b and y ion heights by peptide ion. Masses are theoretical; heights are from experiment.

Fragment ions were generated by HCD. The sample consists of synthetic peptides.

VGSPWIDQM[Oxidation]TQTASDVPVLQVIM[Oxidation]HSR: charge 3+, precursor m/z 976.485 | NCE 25
175.119	25	y1
443.732	17	y7 2+
500.274	8	y8 2+
527.261	33	b5
598.334	92	y10 2+
640.345	50	b6
647.869	33	y11 2+
659.329	17	y5
755.372	25	b7
758.398	17	y6
784.417	17	y14 2+
834.941	25	y15 2+
883.431	8	b8
886.456	33	y7
949.494	33	y17 2+
999.540	25	y8
1023.011	42	y18 2+
1087.041	25	y19 2+
1144.554	100	y20 2+
1195.662	75	y10
1201.096	50	y21 2+
1342.662	17	y23 2+
1360.620	17	b12

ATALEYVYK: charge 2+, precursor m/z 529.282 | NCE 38
147.113	31	y1
173.092	45	b2
244.129	5	b3
310.176	100	y2
357.213	1	b4
409.245	32	y3
572.308	37	y4
701.350	39	y5
814.435	35	y6
885.472	26	y7
986.519	2	y8

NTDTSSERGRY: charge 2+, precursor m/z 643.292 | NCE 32
216.098	13	b2
331.125	3	b3
395.204	6	y3
427.709	3	y7 2+
432.173	4	b4
478.233	100	y8 2+
535.747	9	y9 2+
551.305	7	y4
552.755	24	b10 2+
586.271	7	y10 2+
767.379	3	y6
891.380	4	b8
1070.486	3	y9

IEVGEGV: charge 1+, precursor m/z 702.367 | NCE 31
118.086	4	y1
175.108	21	y2
243.134	100	b2
304.150	7	y3
342.202	6	b3
361.172	17	y4
399.224	12	b4
460.240	24	y5
528.266	4	b5
585.288	3	b6

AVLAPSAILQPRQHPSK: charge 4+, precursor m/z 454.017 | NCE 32
147.113	20	y1
171.113	46	b2
234.145	9	y2
284.197	29	b3
331.198	49	y3
355.234	10	b4
425.238	12	y7 2+
454.593	3	y12 3+
486.944	88	y13 3+
489.267	10	y8 2+
510.623	2	y14 3+
539.319	2	b6
545.809	43	y9 2+
602.352	27	y10 2+
610.356	7	b7
637.870	51	y11 2+
681.386	100	y12 2+
729.912	39	y13 2+
752.416	2	y6
765.431	5	y14 2+
849.469	25	y7
977.528	7	y8
1090.612	6	y9

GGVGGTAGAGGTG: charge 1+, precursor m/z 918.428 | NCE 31
362.167	29	y5
419.188	63	y6
490.226	100	y7
500.246	68	b7
628.305	63	b9
685.326	37	b10
705.316	71	y10
742.348	34	b11
843.396	66	b12

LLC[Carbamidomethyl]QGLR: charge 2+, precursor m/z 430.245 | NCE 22
175.119	3	y1
227.175	26	b2
288.203	1	y2
317.160	25	y5 2+
345.224	8	y3
373.703	15	y6 2+
387.206	6	b3
473.283	16	y4
633.314	100	y5
746.398	16	y6

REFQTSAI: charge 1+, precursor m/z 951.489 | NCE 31
286.151	97	b2
433.219	44	b3
561.278	56	b4
662.326	50	b5
749.358	53	b6
820.395	100	b7

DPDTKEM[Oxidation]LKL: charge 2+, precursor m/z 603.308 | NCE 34
132.102	5	y1
213.087	52	b2
260.197	40	y2
328.114	28	b3
373.281	6	y3
389.231	4	y6 2+
417.171	3	b7 2+
429.162	11	b4
439.754	19	y7 2+
497.268	12	y8 2+
520.316	7	y4
537.760	5	b9 2+
545.794	100	y9 2+
557.257	5	b5
649.359	11	y5
686.299	4	b6
777.454	9	y6
833.335	6	b7
878.502	14	y7
946.419	7	b8
993.529	13	y8

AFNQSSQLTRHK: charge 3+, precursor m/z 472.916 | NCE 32
147.113	11	y1
219.113	26	b2
284.172	9	y2
333.156	4	b3
391.735	1	y6 2+
435.251	9	y7 2+
440.273	8	y3
478.767	30	y8 2+
541.320	24	y4
542.797	22	y9 2+
599.818	100	y10 2+
654.405	22	y5
673.352	23	y11 2+
782.463	12	y6
869.495	19	y7
956.527	44	y8

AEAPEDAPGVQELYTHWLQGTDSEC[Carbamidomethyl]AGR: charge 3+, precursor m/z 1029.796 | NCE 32
175.119	8	y1
201.087	47	b2
232.140	4	y2
272.124	12	b3
303.178	3	y3
463.208	8	y4
498.219	1	b5
592.251	3	y5
613.246	5	b6
679.283	32	y6
684.284	10	b7
758.833	7	y13 2+
794.310	7	y7
809.357	4	y14 2+
890.889	3	y15 2+
895.357	5	y8
947.431	7	y16 2+
947.934	4	b17 2+
952.379	32	y9
1011.952	7	y17 2+
1068.505	3	b19 2+
1075.982	10	y18 2+
1080.438	26	y10
1125.516	4	y19 2+
1154.027	10	y20 2+
1193.521	47	y11
1194.527	25	b12
1202.553	100	y21 2+
1238.072	18	y22 2+
1295.585	14	y23 2+
1360.106	7	y24 2+
1379.601	27	y12
1444.151	1	y26 2+
1516.660	15	y13
1617.707	10	y14
1780.771	5	y15
1893.855	1	y16